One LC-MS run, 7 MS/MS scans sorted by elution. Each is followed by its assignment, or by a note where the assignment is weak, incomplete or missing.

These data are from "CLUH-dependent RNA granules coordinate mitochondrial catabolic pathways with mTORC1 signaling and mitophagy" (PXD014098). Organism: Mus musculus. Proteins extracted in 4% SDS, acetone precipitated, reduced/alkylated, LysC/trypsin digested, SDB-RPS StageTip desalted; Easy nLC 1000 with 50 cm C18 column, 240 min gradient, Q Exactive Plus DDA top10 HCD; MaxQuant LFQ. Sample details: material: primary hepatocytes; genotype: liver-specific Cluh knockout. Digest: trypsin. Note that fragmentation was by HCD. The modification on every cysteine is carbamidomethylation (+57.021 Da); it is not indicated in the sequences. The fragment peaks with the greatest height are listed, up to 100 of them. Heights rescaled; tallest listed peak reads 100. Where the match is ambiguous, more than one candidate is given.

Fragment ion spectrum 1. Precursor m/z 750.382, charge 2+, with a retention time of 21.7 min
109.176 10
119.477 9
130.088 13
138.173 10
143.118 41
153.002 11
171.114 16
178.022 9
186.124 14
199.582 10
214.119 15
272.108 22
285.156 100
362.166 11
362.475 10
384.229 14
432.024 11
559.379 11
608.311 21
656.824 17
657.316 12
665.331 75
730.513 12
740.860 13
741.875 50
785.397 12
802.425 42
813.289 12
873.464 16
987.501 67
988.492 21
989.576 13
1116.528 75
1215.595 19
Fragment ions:
mz,ion
802.425,y7
873.464,y8 +A
987.501,y9 +N
1116.528,y10 +E
1215.595,y11 +V
608.311,y11^2
665.331,y12^2 +N
171.114,b2 +AV
285.156,b3 +N
384.229,b4 +V
130.088,y1-17
785.397,y7-17
656.824,y12-17^2
143.118,a2
741.875,prec-17^2
186.124,internal VN-28
214.119,internal VN
Top candidate: AVNVENAGQQRGEK, fairly confident
PTMs: none
Theoretical neutral mass: 1498.7488 Da

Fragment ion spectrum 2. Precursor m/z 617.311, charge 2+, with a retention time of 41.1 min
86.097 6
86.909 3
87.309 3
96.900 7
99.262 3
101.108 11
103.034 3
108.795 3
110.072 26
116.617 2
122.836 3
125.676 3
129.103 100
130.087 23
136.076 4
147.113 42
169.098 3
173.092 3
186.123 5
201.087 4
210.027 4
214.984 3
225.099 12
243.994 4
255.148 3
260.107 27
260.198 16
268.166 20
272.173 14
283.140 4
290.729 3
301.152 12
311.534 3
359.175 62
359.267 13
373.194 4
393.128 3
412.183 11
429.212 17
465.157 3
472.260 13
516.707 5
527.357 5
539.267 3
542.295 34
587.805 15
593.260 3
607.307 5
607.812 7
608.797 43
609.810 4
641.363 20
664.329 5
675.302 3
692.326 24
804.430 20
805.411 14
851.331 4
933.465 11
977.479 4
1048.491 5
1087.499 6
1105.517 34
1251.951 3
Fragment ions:
mz,ion
147.113,y1 +K
429.212,y4 +N[-17.0265]GQ
542.295,y5 +I
641.363,y6 +V
804.430,y7 +Y
933.465,y8 +E
1048.491,y9 +D
1105.517,y10 +G
186.123,b2 +KG
301.152,b3 +D
593.260,b5 +EY
692.326,b6 +V
805.411,b7 +I
1087.499,b10 +N[-17.0265]GQ
129.103,y1-18
130.087,y1-17
169.098,b2-17
283.140,b3-18
412.183,b4-18
675.302,b6-17
101.108,a1
664.329,a6
608.797,prec-17^2
86.097,immonium L/I
136.076,immonium Y
Top candidate: KGDEYVIN[-17.0265]GQK, tentative; else KGDEYVINGQ[-17.0265]K, doubtful

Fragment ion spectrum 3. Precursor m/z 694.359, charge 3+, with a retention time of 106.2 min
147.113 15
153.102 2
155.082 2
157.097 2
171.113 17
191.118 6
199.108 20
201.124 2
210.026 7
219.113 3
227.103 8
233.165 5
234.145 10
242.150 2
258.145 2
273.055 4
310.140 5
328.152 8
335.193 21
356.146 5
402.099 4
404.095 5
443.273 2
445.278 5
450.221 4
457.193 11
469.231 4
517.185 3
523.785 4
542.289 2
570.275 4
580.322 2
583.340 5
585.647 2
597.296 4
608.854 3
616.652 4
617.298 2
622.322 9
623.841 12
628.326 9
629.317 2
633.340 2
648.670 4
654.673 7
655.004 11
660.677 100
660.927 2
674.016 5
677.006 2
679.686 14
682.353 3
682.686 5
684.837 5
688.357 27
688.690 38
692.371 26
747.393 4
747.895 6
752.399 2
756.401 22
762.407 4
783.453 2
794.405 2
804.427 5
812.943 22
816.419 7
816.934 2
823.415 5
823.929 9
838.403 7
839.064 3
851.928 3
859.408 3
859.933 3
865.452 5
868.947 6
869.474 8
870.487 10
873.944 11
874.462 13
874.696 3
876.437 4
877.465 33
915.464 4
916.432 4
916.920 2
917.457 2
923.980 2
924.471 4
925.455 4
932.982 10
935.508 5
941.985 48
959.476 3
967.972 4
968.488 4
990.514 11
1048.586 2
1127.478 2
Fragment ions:
mz,ion
147.113,y1 +K
234.145,y2 +S
335.193,y3 +T
450.221,y4 +D
762.407,y7 +ALQ
523.785,y9^2 +RQ
580.322,y10^2 +L
623.841,y11^2 +S
692.371,y12^2 +H
756.401,y13^2 +Q
812.943,y14^2 +L
877.465,y15^2 +E
941.985,y16^2 +E
628.326,y16^3
990.514,y17^2 +P
660.677,y17^3
199.108,b2 +TP
328.152,b3 +E
457.193,b4 +E
570.275,b5 +L
752.399,b13^2
873.944,b15^2 +QD
924.471,b16^2 +T
747.393,y13-18^2
747.895,y13-17^2
804.427,y14-17^2
868.947,y15-17^2
932.982,y16-18^2
310.140,b3-18
915.464,b16-18^2
959.476,b17-17^2
171.113,a2
688.357,prec-18^3
688.690,prec-17^3
201.124,internal SL
227.103,internal PE
242.150,internal LQ
356.146,internal PEE
469.231,internal PEEL
Top candidate: TPEELQHSLRQALQDTSK, confident
PTMs: none
Theoretical neutral mass: 2080.0549 Da

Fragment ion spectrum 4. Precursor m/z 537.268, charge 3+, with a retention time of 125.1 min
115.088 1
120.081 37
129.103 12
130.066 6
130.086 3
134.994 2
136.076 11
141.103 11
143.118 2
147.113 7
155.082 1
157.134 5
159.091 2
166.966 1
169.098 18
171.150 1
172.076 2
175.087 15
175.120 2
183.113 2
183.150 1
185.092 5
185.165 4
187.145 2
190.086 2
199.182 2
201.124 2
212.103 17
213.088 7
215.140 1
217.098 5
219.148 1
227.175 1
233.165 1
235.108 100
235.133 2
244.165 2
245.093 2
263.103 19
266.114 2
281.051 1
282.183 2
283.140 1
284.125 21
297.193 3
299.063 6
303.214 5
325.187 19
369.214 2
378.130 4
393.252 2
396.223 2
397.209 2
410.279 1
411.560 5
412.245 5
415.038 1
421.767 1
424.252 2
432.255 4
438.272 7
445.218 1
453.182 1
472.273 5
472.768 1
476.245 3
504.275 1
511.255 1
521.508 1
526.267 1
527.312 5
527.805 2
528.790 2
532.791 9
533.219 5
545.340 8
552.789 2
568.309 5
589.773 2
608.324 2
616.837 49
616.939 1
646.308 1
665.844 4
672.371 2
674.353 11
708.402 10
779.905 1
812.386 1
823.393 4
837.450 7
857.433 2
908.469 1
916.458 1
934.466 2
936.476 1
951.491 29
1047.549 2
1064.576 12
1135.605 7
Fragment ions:
mz,ion
147.113,y1 +K
303.214,y2 +R
432.255,y3 +Q[+0.9840]
545.340,y4 +L
708.402,y5 +Y
837.450,y6 +E
951.491,y7 +N
476.245,y7^2
1064.576,y8 +I
532.791,y8^2
1135.605,y9 +A
568.309,y9^2
616.837,y10^2 +P
411.560,y10^3
674.353,y11^2 +D
263.103,b2 +DF
378.130,b3 +D
129.103,y1-18
130.086,y1-17
934.466,y7-17
1047.549,y8-17
608.324,y10-17^2
665.844,y11-17^2
245.093,b2-18
235.108,a2
141.103,internal PA-28
169.098,internal PA
185.092,internal DP-28
213.088,internal DP
282.183,internal PAI
284.125,internal DPA
396.223,internal PAIN
397.209,internal DPAI
120.081,immonium F
136.076,immonium Y
Top candidate: DFDPAINEYLQ[+0.9840]RK, confident
PTMs: deamidation on Q11
Theoretical neutral mass: 1608.7784 Da

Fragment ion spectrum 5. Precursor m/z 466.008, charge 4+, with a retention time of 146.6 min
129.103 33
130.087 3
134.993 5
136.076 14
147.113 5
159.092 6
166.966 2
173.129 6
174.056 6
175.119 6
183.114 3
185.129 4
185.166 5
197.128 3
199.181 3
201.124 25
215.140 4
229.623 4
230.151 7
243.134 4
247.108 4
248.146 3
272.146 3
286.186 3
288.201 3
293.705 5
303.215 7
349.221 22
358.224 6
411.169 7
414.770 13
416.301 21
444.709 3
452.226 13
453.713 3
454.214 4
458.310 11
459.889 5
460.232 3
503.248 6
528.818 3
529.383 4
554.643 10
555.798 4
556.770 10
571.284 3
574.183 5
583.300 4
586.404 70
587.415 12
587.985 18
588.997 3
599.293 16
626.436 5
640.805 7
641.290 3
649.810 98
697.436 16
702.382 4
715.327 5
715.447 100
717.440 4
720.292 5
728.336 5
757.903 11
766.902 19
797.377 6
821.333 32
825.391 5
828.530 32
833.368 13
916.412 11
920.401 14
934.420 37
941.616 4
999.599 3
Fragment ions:
mz,ion
147.113,y1 +K
303.215,y2 +R
416.301,y3 +I
529.383,y4 +L
586.404,y5 +G
293.705,y5^2
715.447,y6 +E
358.224,y6^2
828.530,y7 +I
414.770,y7^2
941.616,y8 +I
702.382,y11^2 +EW[+31.9898]D
766.902,y12^2 +E
587.985,y14^3 +TK
201.124,b2 +VT
920.401,b7
129.103,y1-18
130.087,y1-17
286.186,y2-17
697.436,y6-18
349.221,y6-18^2
757.903,y12-18^2
183.114,b2-18
173.129,a2
215.140,internal IE-28
230.151,internal TK
243.134,internal IE
159.092,immonium W
Top candidate: VTKEEW[+31.9898]DIIEGLIRK, fairly confident
PTMs: dioxidation on W6
Theoretical neutral mass: 1859.9993 Da

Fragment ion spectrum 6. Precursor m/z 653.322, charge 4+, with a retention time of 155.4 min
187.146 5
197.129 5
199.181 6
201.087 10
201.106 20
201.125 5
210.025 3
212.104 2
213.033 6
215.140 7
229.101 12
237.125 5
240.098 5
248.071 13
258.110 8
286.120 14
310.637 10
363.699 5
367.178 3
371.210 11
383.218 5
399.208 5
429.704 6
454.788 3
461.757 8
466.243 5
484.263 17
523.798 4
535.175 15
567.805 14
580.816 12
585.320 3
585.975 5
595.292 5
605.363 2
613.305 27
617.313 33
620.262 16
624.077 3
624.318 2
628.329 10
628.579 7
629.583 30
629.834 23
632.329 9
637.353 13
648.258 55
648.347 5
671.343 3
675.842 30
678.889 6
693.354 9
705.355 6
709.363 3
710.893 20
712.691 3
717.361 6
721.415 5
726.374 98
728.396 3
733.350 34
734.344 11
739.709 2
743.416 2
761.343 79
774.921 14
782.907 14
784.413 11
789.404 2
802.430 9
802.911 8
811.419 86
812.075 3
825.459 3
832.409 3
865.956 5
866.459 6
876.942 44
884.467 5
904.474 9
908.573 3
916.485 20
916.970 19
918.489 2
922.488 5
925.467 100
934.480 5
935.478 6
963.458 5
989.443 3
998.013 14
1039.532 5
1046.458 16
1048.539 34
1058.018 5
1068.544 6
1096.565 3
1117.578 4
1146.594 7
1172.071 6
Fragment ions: -
Top candidate: unassigned

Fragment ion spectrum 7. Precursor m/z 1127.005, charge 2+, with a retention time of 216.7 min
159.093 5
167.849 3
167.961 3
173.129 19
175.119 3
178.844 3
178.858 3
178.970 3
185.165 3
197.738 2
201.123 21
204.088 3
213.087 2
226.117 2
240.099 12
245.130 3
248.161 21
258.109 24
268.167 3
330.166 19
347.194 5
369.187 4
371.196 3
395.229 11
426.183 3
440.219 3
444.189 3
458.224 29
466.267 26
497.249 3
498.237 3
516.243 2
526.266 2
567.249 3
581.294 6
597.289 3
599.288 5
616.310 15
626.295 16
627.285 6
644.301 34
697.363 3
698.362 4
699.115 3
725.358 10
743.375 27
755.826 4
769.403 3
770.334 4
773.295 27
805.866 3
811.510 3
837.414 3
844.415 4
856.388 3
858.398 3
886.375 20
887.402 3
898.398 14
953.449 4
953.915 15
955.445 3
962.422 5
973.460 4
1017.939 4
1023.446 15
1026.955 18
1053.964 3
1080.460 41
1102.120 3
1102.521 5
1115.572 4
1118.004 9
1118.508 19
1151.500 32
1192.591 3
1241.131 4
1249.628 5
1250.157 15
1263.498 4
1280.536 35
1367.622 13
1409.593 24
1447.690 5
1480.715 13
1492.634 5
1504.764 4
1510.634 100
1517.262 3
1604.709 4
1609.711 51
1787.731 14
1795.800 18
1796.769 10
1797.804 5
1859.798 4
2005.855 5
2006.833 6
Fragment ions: -
Top candidate: unknown